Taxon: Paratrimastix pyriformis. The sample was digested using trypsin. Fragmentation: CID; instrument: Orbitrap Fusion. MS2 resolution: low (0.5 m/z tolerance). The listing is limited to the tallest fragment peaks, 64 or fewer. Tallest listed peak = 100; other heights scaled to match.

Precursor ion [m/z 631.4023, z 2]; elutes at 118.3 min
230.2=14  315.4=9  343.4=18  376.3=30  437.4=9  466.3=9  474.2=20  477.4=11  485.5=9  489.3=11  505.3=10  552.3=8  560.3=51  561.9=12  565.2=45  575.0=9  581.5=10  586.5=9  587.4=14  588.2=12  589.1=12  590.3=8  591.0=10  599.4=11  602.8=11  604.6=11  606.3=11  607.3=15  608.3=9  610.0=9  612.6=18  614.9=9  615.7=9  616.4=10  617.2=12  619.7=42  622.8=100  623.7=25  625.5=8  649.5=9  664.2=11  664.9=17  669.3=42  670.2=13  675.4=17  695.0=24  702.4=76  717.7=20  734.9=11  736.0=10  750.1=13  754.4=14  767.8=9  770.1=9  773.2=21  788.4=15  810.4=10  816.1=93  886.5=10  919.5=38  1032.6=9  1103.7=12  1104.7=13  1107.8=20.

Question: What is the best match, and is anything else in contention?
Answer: [+229.1629]-LMLDALK[+229.1629]
P(correct): 99%

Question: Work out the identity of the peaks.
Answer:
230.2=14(unknown)  315.4=9(unknown)  343.4=18(b1)  376.3=30(y1)  437.4=9(unknown)  466.3=9(unknown)  474.2=20(b2)  477.4=11(unknown)  485.5=9(unknown)  489.3=11(y2)  505.3=10(unknown)  552.3=8(unknown)  560.3=51(y3)  561.9=12(unknown)  565.2=45(unknown)  575.0=9(unknown)  581.5=10(unknown)  586.5=9(unknown)  587.4=14(b3)  588.2=12(unknown)  589.1=12(unknown)  590.3=8(unknown)  591.0=10(unknown)  599.4=11(unknown)  602.8=11(unknown)  604.6=11(unknown)  606.3=11(unknown)  607.3=15(unknown)  608.3=9(unknown)  610.0=9(unknown)  612.6=18(unknown)  614.9=9(unknown)  615.7=9(unknown)  616.4=10(unknown)  617.2=12(unknown)  619.7=42(unknown)  622.8=100(precursor-18(2+))  623.7=25(unknown)  625.5=8(unknown)  649.5=9(unknown)  664.2=11(unknown)  664.9=17(unknown)  669.3=42(unknown)  670.2=13(unknown)  675.4=17(y4)  695.0=24(unknown)  702.4=76(b4)  717.7=20(unknown)  734.9=11(unknown)  736.0=10(unknown)  750.1=13(unknown)  754.4=14(unknown)  767.8=9(unknown)  770.1=9(unknown)  773.2=21(unknown)  788.4=15(y5)  810.4=10(unknown)  816.1=93(unknown)  886.5=10(b6)  919.5=38(y6)  1032.6=9(unknown)  1103.7=12(unknown)  1104.7=13(unknown)  1107.8=20(unknown).

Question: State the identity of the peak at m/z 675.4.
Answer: Ion: y4. m/z: 675.4. Corresponds to the last 4 residues (DALK), charge 1+.

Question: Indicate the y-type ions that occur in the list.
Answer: y1, y2, y3, y4, y5 and y6.

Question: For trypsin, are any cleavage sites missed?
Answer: No.

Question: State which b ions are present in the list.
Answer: b1, b2, b3, b4 and b6.